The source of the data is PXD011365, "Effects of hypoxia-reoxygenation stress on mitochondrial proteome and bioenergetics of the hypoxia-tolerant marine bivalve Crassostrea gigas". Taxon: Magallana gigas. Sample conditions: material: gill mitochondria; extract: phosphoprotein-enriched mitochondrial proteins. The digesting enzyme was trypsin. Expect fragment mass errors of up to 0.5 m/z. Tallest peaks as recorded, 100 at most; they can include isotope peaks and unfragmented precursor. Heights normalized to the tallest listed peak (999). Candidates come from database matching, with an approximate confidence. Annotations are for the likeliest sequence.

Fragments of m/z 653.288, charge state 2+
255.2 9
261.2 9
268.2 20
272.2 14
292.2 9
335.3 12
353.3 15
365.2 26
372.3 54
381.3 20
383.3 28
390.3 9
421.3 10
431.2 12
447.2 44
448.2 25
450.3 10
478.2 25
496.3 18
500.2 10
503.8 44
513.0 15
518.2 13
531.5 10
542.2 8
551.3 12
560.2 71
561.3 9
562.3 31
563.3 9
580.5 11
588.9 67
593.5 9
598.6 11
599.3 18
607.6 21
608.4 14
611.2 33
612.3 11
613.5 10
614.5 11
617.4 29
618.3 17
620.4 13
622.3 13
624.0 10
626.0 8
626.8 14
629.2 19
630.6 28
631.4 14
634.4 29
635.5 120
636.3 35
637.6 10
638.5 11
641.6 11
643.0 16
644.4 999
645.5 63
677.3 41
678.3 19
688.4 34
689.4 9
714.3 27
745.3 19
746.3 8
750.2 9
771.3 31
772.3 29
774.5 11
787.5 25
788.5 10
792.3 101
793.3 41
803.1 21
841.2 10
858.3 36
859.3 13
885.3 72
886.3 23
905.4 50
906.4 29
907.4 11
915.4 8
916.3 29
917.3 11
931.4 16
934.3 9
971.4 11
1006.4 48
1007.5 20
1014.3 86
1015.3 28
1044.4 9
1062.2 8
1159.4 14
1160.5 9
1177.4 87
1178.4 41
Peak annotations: 611.2 (y4) | 771.3 (y5 +C(cam)) | 885.3 (y6 +N) | 1014.3 (y7 +E) | 1177.4 (y8 +Y) | 858.3 (b6) | 677.3 (b5-H2O) | 644.4 (p-H2O^2) | 612.3 (y4 M+1) | 859.3 (b6 M+1) | 886.3 (y6 M+1) | 1015.3 (y7 M+1) | 1178.4 (y8 M+1)
Candidate: KYENC(cam)YLC(cam)R
Confidence: 0.99
Competing matches: -
PTMs: carbamidomethylation on C5 and carbamidomethylation on C8; Chemical formula: C55H84N16O17S2; Calculated mass: 1304.5642 Da; Matched intensity: 44%; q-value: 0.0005; Residues whose order the peaks leave open: L7-R9